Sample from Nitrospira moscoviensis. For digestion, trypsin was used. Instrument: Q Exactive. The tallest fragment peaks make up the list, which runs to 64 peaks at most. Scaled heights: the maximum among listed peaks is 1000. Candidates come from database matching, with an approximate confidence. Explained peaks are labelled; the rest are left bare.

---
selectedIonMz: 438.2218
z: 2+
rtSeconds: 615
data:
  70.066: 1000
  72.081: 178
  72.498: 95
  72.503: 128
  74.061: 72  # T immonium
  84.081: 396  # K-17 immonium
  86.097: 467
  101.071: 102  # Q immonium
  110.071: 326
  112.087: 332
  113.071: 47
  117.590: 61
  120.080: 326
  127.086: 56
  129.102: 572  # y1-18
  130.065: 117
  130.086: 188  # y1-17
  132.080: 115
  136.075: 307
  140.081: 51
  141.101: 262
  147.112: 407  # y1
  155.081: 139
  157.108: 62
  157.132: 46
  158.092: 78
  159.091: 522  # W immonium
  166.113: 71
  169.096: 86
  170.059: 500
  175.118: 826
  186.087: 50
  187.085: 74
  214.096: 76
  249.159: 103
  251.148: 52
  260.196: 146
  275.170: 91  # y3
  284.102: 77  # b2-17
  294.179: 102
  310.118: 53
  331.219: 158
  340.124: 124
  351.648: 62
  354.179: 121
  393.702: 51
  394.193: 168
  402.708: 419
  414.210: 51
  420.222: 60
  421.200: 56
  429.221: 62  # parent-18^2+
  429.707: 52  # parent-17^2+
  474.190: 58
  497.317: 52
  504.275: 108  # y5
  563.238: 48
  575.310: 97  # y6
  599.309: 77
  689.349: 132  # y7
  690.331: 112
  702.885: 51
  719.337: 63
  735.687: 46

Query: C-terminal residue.
Lysine (K).

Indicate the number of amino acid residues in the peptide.
It contains 8 residues.

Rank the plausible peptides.
* WNATQGAK, 99%

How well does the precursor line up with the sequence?
Theoretical m/z = 438.2221, thus error = -0.8 ppm.

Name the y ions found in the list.
y1, y3, y5, y6 and y7.

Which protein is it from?
NAD-dependent epimerase/dehydratase (NITMOv2_3409, A0A0K2GFS2), residues 290 to 297.

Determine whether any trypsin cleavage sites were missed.
The peptide contains none.